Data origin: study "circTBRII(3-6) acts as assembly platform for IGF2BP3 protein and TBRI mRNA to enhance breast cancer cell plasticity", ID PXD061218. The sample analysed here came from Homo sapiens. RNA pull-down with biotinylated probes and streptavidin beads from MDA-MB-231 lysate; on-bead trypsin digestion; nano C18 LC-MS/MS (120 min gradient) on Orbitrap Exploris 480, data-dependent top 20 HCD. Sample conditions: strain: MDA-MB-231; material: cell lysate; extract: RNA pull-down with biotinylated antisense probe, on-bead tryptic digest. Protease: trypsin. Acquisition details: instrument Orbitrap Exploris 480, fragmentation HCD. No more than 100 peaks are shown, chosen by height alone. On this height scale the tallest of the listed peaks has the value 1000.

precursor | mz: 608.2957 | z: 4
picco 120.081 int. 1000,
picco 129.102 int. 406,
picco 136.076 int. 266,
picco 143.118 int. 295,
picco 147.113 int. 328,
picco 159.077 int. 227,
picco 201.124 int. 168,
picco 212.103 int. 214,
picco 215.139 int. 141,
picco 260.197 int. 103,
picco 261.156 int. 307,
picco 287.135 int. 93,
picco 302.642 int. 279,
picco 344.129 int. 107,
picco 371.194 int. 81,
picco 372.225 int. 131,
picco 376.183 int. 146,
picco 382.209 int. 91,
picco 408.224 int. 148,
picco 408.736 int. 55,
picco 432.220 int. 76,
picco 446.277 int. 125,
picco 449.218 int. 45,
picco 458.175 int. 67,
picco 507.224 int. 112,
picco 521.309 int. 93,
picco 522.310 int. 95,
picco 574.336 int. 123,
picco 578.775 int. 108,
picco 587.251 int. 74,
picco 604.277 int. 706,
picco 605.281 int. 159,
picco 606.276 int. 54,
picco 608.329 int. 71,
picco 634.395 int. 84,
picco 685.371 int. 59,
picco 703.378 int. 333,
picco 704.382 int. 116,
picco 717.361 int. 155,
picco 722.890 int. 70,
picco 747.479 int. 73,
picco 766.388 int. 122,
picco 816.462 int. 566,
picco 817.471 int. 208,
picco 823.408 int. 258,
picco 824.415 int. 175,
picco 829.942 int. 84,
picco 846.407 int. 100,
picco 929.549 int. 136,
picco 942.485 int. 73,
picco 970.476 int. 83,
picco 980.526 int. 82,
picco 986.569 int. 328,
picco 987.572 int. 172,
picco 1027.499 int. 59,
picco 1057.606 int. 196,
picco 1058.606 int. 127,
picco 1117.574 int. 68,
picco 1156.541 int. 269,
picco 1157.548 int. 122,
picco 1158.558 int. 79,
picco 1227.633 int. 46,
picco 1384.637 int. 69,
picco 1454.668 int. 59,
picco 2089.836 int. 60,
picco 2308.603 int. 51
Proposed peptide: IREYFGGFGEVESIELPMDNK (prob. 0.99)
Molecular formula: C109H164N26O35S
Calculated monoisotopic mass: 2429.1573 Da
Error: -1.5 ppm
Explained intensity: 53%
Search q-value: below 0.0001
Source protein: Heterogeneous nuclear ribonucleoprotein D0 (HNRNPD, Q14103)
Protein's organism: Homo sapiens
Precursor neutral mass: 2429.154 Da
Fragment matches: 147.113 = y1, 261.156 = y2, 376.183 = y3, 507.224 = y4, 604.277 = y5, 302.642 = y5^2, 717.361 = y6, 846.407 = y7, 766.388 = b6, 823.408 = b7, 970.476 = b8, 1027.499 = b9, 1156.541 = b10, 578.775 = b10^2, 129.102 = y1-H2O, 587.251 = y5-NH3, 382.209 = b3-NH3, 1454.668 = b13-NH3, 942.485 = a8, 201.124 = int(SI), 344.129 = int(PMD), 449.218 = int(REY), 120.081 = imm F, 136.076 = imm Y, 605.281 = y5 iso1, 824.415 = b7 iso1, 1157.548 = b10 iso1, 1158.558 = b10 iso2